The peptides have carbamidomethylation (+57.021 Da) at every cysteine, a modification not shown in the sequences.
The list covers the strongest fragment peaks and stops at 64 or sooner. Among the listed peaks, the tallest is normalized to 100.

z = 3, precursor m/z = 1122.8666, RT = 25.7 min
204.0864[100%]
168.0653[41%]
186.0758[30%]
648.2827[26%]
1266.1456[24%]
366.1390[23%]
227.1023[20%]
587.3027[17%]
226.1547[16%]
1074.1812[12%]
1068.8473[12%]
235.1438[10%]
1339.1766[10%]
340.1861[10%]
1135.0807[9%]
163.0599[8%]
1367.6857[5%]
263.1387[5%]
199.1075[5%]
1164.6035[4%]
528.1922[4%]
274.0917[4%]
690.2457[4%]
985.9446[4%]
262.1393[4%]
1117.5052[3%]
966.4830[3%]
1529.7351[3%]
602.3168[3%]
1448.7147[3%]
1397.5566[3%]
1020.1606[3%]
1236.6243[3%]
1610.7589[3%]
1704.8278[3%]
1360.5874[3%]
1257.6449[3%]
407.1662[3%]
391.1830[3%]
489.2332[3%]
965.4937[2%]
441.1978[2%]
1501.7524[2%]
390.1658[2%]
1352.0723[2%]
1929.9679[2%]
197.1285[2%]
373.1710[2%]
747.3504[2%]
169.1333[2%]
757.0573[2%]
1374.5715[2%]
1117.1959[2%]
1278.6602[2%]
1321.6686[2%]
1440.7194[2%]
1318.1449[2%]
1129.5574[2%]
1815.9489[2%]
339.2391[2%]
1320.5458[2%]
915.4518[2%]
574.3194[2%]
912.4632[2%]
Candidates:
- VYPELPKPSISSN[+1038.3751]NSKPVEDK [fairly high]
Modifications: an N-glycan of composition HexNAc2Hex3Fuc1 on N13
Formula: C143H232N28O64
Monoisotopic mass: 3365.5760 Da
Share of listed intensity explained: 76%
Backbone bonds with an ion: 7 of 20
Order not fixed by the main ion series: V1-Y2, P3-E4, P6-K7, P8-K16, P17-V18, D20-K21
Labelled peaks: 262.1393 (y2) | 391.1830 (y3) | 587.3027 (y5) | 1501.7524 (y14) | 263.1387 (b2) | 489.2332 (b4) | 602.3168 (b5) | 373.1710 (y3-H2O) | 235.1438 (a2) | 574.3194 (a5) | 168.0653 (oxonium HexNAc-2H2O) | 186.0758 (oxonium HexNAc-H2O) | 204.0864 (oxonium HexNAc) | 366.1390 (oxonium HexHexNAc) | 528.1922 (oxonium Hex2HexNAc) | 1020.1606 (Y4+++) | 1074.1812 (Y5+++) | 1164.6035 (Y0++) | 1266.1456 (Y1++) | 1339.1766 (Y1+Fuc++) | 1367.6857 (Y2++) | 1440.7194 (Y2+Fuc++) | 1448.7147 (Y3++) | 1529.7351 (Y4++) | 1610.7589 (Y5++) | 169.1333 (internal-PV-CO) | 197.1285 (internal-PV) | 199.1075 (internal-PE-CO) | 226.1547 (internal-PK) | 227.1023 (internal-PE) | 339.2391 (internal-LPK) | 340.1861 (internal-PEL) | 390.1658 (internal-YPE) | 441.1978 (internal-PVED)

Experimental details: The sample was digested using trypsin. Fragmented by HCD.